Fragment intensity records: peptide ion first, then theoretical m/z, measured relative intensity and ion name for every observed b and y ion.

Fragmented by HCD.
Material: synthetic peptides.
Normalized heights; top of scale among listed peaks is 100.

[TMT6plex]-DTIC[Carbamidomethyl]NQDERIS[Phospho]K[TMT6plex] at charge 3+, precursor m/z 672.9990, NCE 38
345.197 53 b1+
376.276 100 y1+
446.245 40 b2+
471.255 42 y5++
559.329 56 b3+
681.319 54 b9++
719.360 33 b4+
833.402 24 b5+
961.461 14 b6+
1076.488 87 b7+

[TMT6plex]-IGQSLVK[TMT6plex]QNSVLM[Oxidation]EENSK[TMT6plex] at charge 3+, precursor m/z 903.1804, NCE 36
343.254 59 b1+
376.276 55 y1+
400.276 17 b2+
463.308 33 y2+
528.334 25 b3+
577.351 49 y3+
592.892 41 b7++
615.366 24 b4+
656.921 37 b8++
706.393 36 y4+
713.943 56 b9++
728.450 31 b5+
757.459 100 b10++
806.993 95 b11++
827.519 36 b6+
835.436 49 y5+
863.535 67 b12++
941.011 13 y12++
982.471 12 y6+
1001.574 7 b14++
1095.555 17 y7+
1123.117 8 b16++
1183.144 11 y17++
1426.878 8 b9+

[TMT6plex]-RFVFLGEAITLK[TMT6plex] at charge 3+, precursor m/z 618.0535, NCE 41
193.639 4 b1++
267.173 3 b2++
316.708 6 b3++
376.276 71 y1+
386.271 6 b1+
390.242 15 b4++
446.784 11 b5++
475.295 22 b6++
489.360 56 y2+
533.340 5 b2+
539.816 100 b7++
575.335 48 b8++
590.407 95 y3+
631.877 5 b9++
632.408 10 b3+
660.410 4 y10++
682.400 2 b10++
703.492 22 y4+
774.529 13 y5+
779.477 13 b4+
892.561 4 b5+
903.571 2 y6+
949.582 13 b6+
960.593 8 y7+
1073.677 1 y8+
1078.625 41 b7+
1149.662 22 b8+
1262.746 2 b9+
1363.794 1 b10+

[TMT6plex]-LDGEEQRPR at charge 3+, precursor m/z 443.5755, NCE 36
175.119 34 y1+
272.172 67 y2+
278.669 100 y4++
343.191 31 y5++
343.254 20 b1+
428.273 3 y3+
436.223 90 y7++
458.281 72 b2+
493.736 15 y8++
515.303 68 b3+
529.277 11 b7++
577.804 9 b8++
644.345 67 b4+
773.388 26 b5+
986.465 5 y8+

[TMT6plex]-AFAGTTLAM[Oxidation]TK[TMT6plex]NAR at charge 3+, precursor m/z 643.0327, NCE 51
175.119 64 y1+
246.156 15 y2+
301.207 100 b1+
359.232 46 y4++
360.199 9 y3+
409.756 6 y5++
448.276 82 b2+
519.313 53 b3+
575.334 3 y8++
576.334 56 b4+
677.382 32 b5+
717.457 8 y4+
778.430 28 b6+
818.505 5 y5+
891.514 6 b7+
962.551 5 b8+

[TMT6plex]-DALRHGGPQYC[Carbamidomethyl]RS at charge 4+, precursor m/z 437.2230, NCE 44
106.050 1 y1+
262.151 7 y2+
274.831 39 b5+++
293.838 5 b6+++
312.845 7 b7+++
343.213 38 b4++
345.197 29 b1+
411.743 11 b5++
416.234 25 b2+
422.182 33 y3+
440.254 44 b6++
468.764 100 b7++
517.291 4 b8++
529.318 17 b3+
581.320 3 b9++
585.245 34 y4+
685.419 5 b4+
713.304 7 y5+

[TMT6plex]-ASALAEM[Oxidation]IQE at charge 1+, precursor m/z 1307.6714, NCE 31
276.119 5 y2+
301.207 19 b1+
388.239 21 b2+
459.276 58 b3+
536.238 1 y4+
572.361 86 b4+
643.398 70 b5+
772.440 100 b6+
919.476 38 b7+
1032.560 16 b8+
1160.618 12 b9+

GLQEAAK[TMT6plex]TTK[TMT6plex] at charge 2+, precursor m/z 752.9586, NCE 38
171.113 10 b2+
299.171 24 b3+
376.276 76 y1+
477.323 40 y2+
503.837 43 y5++
539.355 100 y6++
578.371 76 y3+
603.877 51 y7++
667.906 88 y8++
724.448 19 y9++
927.546 33 b7+
935.629 34 y4+
1006.666 42 y5+
1028.594 16 b8+
1077.703 21 y6+
1206.746 22 y7+

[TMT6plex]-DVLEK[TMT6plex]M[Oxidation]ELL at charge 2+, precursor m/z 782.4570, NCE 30
245.186 3 y2+
345.197 72 b1+
444.266 43 b2+
522.329 48 b5++
557.350 27 b3+
595.846 15 b6++
660.368 84 b7++
686.392 38 b4+
716.910 100 b8++
878.522 11 y5+
1007.564 6 y6+
1120.649 8 y7+
1219.717 9 y8+